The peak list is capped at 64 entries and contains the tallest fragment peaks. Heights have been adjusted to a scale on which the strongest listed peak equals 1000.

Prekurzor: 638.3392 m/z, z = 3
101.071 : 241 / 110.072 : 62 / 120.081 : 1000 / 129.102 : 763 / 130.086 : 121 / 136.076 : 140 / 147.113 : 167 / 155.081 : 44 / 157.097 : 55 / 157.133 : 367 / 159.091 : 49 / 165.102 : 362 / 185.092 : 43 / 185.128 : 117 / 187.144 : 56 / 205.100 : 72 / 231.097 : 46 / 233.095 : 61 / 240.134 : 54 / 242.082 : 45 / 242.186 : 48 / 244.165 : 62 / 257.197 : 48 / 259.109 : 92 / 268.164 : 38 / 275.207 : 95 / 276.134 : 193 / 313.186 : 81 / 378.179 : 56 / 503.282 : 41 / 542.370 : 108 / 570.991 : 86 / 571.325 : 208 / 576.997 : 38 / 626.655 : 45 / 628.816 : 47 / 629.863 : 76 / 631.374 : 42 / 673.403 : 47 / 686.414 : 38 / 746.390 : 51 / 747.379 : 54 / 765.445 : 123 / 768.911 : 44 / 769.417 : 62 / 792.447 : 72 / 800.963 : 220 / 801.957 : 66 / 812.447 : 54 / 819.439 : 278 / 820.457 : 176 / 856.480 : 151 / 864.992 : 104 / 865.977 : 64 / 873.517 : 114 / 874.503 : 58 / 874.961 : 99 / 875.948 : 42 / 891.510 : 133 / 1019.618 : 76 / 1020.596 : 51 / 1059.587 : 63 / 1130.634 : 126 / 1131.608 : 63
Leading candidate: FQTMEEKKAFMGPLKK
ID confidence: 99%
Modifications: none | Calculated mass: 1911.9951 Da | Precursor error: +0.4 ppm | Share of listed intensity explained: 46% | Bonds covered: 7 of 15 | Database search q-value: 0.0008 | Observed mass: 1911.996 Da
Assignments:
147.113 y1
275.207 y2
542.370 y5
673.403 y6
891.510 y8
768.911 y13 2+
819.439 y14 2+
276.134 b2
129.102 y1-H2O
130.086 y1-NH3
257.197 y2-H2O
629.863 y11-H2O 2+
259.109 b2-NH3
268.164 internal GPL
101.071 imm Q
120.081 imm F
769.417 y13 2+ iso1

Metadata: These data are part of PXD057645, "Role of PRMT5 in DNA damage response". The sample was obtained from Homo sapiens. Digestion was done with trypsin. Mass spectrometer Orbitrap Exploris 240, fragmentation HCD.